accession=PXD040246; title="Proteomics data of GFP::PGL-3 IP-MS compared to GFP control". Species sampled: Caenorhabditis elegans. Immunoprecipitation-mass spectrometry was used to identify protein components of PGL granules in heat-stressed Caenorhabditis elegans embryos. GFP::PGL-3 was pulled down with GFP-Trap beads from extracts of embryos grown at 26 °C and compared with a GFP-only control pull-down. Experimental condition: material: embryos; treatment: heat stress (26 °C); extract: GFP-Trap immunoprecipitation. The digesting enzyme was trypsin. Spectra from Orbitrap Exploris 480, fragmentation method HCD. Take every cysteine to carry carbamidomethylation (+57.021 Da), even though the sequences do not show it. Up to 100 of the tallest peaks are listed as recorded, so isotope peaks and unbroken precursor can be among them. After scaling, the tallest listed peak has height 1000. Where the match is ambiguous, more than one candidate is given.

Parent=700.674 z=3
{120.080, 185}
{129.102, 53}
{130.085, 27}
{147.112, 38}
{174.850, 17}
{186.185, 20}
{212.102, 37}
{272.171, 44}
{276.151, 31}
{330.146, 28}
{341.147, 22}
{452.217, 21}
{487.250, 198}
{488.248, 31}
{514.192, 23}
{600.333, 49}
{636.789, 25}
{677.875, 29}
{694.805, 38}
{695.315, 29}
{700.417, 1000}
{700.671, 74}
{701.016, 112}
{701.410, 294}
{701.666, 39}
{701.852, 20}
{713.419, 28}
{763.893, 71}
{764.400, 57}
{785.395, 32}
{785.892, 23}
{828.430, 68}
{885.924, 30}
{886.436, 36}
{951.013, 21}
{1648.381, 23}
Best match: [Gln->pyro-Glu]-QAFDSVDHKFNDIIPNEK (highly likely, 90%)
PTMs: cyclisation to pyroglutamate on the N-terminus | Bond coverage: 8 of 17 | Protein: DnaJ homolog subfamily C member 2 (dnj-11, Q94216) | Residues: 164-181 | Taxon: Caenorhabditis elegans | Neutral mass: 2099.000 Da | Order taken from the database: Q1-F3, S5-N11, P15-N16
Annotated peaks: immonium F (120.080), y1-H2O (129.102), y1-NH3 (130.085), y1 (147.112), int(PN) (212.102), y2 (276.151), b3 (330.146), int(PNE) (341.147), y4 (487.250), b5-H2O (514.192), y5 (600.333), b11++ (636.789), parent+++ (700.671), y6 (713.419), y14++ (828.430), y15++ (885.924)